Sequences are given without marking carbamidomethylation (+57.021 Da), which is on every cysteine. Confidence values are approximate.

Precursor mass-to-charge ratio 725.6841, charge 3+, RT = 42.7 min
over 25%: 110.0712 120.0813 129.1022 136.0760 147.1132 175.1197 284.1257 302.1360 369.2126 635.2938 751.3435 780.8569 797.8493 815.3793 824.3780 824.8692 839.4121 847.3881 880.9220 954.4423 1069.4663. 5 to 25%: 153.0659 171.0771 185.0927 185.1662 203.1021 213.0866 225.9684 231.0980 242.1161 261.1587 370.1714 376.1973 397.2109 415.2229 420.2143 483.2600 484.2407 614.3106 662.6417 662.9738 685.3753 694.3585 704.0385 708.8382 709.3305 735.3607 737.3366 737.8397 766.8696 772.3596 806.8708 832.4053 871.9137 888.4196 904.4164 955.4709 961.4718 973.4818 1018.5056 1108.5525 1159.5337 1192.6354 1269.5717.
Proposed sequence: ETALLSSGFSLDDPQTHSNR
Assignment confidence: high, 99%
Modified residues: none; Chemical formula: C91H143N27O35; Calculated monoisotopic mass: 2174.0240 Da; Error: +3.0 ppm; Matched intensity: 49%; Bonds covered: 14 of 19; Observed mass: 2174.030 Da; Order not shown by the fragments: E1-T2, S10-L11, P14-Q15, T16-H17, S18-N19
Ion assignments:
175.1197 → y1 +R
376.1973 → y3 +SN
614.3106 → y5 +TH
839.4121 → y7 +PQ
420.2143 → y7 2+
954.4423 → y8 +D
1069.4663 → y9 +D
1269.5717 → y11 +SL
635.2938 → y11 2+
708.8382 → y12 2+ +F
737.3366 → y13 2+ +G
780.8569 → y14 2+ +S
824.3780 → y15 2+ +S
880.9220 → y16 2+ +L
231.0980 → b2 +ET
302.1360 → b3 +A
415.2229 → b4 +L
815.3793 → y15-H2O 2+
871.9137 → y16-H2O 2+
213.0866 → b2-H2O
284.1257 → b3-H2O
397.2109 → b4-H2O
203.1021 → a2
110.0712 → immonium H
120.0813 → immonium F
737.8397 → y13 2+ isotope

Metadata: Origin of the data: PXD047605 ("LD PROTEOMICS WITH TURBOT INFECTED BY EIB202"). The origin of the sample is Scophthalmus maximus. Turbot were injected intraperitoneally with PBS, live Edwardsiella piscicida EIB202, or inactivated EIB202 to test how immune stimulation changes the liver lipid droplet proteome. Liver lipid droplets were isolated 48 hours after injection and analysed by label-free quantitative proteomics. Conditions of this sample: material: liver lipid droplets; time: 48 hours post-injection; treatment: PBS injection (control). Enzyme: trypsin. Fragmentation by HCD; spectra measured on Q Exactive HF.